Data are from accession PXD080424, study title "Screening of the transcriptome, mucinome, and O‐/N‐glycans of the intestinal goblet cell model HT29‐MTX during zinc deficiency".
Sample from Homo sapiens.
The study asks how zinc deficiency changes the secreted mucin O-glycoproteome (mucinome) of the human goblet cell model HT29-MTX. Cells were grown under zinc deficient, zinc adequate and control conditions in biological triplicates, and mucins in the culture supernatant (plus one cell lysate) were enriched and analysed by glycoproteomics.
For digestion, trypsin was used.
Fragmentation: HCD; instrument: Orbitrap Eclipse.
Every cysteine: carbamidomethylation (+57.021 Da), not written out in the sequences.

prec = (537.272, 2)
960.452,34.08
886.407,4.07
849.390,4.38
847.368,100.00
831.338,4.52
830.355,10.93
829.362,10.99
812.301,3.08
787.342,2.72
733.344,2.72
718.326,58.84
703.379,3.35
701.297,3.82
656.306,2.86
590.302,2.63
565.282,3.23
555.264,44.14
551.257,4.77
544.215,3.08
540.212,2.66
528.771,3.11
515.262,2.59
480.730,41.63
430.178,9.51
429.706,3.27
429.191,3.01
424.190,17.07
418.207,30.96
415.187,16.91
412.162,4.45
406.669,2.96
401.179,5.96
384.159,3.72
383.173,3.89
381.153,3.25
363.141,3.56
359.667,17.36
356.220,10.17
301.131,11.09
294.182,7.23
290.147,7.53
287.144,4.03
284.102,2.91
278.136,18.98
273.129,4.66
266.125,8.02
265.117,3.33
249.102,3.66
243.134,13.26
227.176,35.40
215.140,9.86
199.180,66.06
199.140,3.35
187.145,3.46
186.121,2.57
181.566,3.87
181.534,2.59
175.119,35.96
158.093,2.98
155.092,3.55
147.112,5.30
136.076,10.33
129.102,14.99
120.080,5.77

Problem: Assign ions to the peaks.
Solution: y1 at 175.119, y2 at 290.147, y3 at 418.207, y4 at 555.264, y4++ at 278.136, y5 at 718.326, y5++ at 359.667, y6 at 847.368, y6++ at 424.190, y7 at 960.452, y7++ at 480.730, b2 at 227.176, b3 at 356.220, y1-NH3 at 158.093, y3-NH3 at 401.179, y5-NH3 at 701.297, y6-H2O at 829.362, y6-NH3 at 830.355, y6-H2O++ at 415.187, a2 at 199.180, int LE-CO at 215.140, int LE at 243.134, int HQ at 266.125, int YH at 301.131, int HQD at 381.153, int YHQ at 429.191, int YHQD at 544.215, Imm-Y at 136.076

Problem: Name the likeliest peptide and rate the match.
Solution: ILEYHQDR - almost certain

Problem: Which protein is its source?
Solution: Mucin-5AC (MUC5AC, P98088), residues 4980 to 4987.

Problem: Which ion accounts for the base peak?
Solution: Ion y6 is the peak at m/z 847.368: the last 6 residues (EYHQDR), charge 1+.